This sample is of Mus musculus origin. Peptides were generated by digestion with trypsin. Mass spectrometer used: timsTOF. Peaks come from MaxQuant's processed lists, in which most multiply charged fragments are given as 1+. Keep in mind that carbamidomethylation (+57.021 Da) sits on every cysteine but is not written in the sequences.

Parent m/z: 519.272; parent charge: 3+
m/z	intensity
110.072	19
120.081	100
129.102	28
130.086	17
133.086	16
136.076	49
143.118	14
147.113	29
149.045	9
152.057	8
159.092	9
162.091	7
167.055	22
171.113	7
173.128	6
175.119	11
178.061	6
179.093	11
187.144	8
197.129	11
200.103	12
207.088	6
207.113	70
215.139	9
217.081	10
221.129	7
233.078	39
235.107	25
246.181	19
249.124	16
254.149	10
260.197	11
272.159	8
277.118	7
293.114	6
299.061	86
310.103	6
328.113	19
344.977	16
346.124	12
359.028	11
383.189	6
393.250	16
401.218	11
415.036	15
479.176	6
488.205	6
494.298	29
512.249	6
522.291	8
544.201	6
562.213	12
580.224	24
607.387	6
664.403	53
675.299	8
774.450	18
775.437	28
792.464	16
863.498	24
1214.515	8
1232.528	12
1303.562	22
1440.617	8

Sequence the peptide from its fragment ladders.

Taking the precursor at m/z 519.272 with its charge of 3+, we get a neutral mass of 1554.794 Da.

Reading from the C-terminal end, the y series starts at water plus a proton (19.018):
y1 147.113: +128.095 = K
y2 246.181: +99.068 = V
y3 393.250: +147.069 = F
y4 494.298: +101.048 = T
y5 607.387: +113.089 = L/I
y6 664.403: +57.016 = G
y7 792.464: +128.061 = Q
y8 863.498: +71.034 = A
Step from the final y ion to the whole peptide (MH+): 692.30 = an unassigned stretch

With a proton (1.007) as the starting point, the b ladder from the N-terminus reads:
b2 235.107: +234.100 = perhaps A + Y, or F + S, or H + P (order unknown)
b4 479.176: +244.069 = perhaps D + E, or M(+15.99) + P (order unknown)
b5 580.224: +101.048 = T

From b 580.224, y 863.498 and the neutral mass: 113.09 = L/I

Combined: {234.100}{244.069}TLAQGLTFVK. These steps give only the mass of each gap. Each L may be isoleucine.

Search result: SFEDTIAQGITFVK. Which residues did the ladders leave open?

- SF: calculated 234.100, observed 234.100
- ED: calculated 244.070, observed 244.069
Calculated mass 1554.793 Da; observed 1554.794 Da.

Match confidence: 99%
Labelled peaks: 147.11 [y1] | 246.18 [y2] | 393.25 [y3] | 197.13 [y3^2] | 494.30 [y4] | 607.39 [y5] | 664.40 [y6] | 792.46 [y7] | 863.50 [y8] | 235.11 [b2] | 479.18 [b4] | 580.22 [b5] | 129.10 [y1-H2O] | 130.09 [y1-NH3] | 774.45 [y7-H2O] | 775.44 [y7-NH3] | 562.21 [b5-H2O] | 675.30 [b6-H2O] | 207.11 [a2] | 143.12 [int GI-CO] | 171.11 [int GI] | 187.14 [int TI-CO] | 200.10 [int AQ] | 215.14 [int TI] | 217.08 [int DT] | 221.13 [int TF-CO] | 249.12 [int TF] | 254.15 [int GIT-H2O] | 272.16 [int GIT] | 277.12 [int FE] | 328.11 [int EDT-H2O] | 346.12 [int EDT] | 120.08 [imm(F)]